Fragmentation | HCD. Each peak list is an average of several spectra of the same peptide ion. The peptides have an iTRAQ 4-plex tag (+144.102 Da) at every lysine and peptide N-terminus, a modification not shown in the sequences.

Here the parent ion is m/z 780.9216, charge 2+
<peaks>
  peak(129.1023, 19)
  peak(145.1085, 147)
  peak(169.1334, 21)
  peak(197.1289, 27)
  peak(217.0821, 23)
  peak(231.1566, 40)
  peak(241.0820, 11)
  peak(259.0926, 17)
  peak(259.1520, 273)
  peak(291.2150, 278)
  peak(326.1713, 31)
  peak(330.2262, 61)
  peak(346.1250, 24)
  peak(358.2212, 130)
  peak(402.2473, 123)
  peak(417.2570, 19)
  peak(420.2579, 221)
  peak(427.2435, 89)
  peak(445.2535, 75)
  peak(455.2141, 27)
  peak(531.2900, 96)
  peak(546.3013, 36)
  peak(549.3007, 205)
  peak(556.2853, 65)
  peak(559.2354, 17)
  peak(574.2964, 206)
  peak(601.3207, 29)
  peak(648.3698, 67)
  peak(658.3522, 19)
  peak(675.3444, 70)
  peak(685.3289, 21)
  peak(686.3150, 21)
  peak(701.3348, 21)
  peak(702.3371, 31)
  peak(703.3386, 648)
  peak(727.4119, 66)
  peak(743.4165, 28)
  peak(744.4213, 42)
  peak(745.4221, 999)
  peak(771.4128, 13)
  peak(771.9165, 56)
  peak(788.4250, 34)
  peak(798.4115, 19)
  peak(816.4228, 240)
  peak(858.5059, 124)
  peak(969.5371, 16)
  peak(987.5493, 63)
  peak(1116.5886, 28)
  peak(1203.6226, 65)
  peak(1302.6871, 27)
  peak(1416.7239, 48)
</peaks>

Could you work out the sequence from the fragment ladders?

Precursor m/z 780.9216 at 2+ works out to 1559.829 Da neutral mass.

Reading the y ions from the C-terminus, with water plus a proton (19.018) as the start:
y1 291.2150: +272.1972 = K(+144.10)
y2 420.2579: +129.0429 = E
y3 549.3007: +129.0428 = E
y4 648.3698: +99.0691 = V
y5 745.4221: +97.0523 = P
y6 858.5059: +113.0838 = L/I
y7 987.5493: +129.0434 = E
y8 1116.5886: +129.0393 = E
y9 1203.6226: +87.0340 = S
y10 1302.6871: +99.0645 = V
Gap from the last y ion to MH+: 258.15 = N with the terminal +144.10

The b ions, taken from the N-terminus, build up from a proton (1.007):
b1 259.1520: +258.1447 = N with the terminal +144.10
b2 358.2212: +99.0692 = V
b3 445.2535: +87.0323 = S
b4 574.2964: +129.0429 = E
b5 703.3386: +129.0422 = E
b6 816.4228: +113.0842 = L/I

The matched peptide is NVSEEIPVEEK, calculated mass 1559.829 Da. Caveat: nothing in these steps tells L from I.

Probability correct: 0.99
Matched peaks: 145.1085 tag ion; 169.1334 int PV-CO; 197.1289 int PV; 217.0821 int SE; 231.1566 a1; 241.0820 int EE-H2O; 259.0926 int EE; 259.1520 b1; 291.2150 y1; 326.1713 int PVE; 330.2262 a2; 346.1250 int SEE; 358.2212 b2; 402.2473 y2-H2O; 417.2570 a3; 420.2579 y2; 427.2435 b3-H2O; 445.2535 b3; 455.2141 int PVEE; 531.2900 y3-H2O; 546.3013 a4; 549.3007 y3; 556.2853 b4-H2O; 574.2964 b4; 648.3698 y4; 675.3444 a5; 685.3289 b5-H2O; 686.3150 b5-NH3; 703.3386 b5; 727.4119 y5-H2O; 745.4221 y5; 771.9165 parent-H2O++; 788.4250 a6; 798.4115 b6-H2O; 816.4228 b6; 858.5059 y6; 969.5371 y7-H2O; 987.5493 y7; 1116.5886 y8; 1203.6226 y9; 1302.6871 y10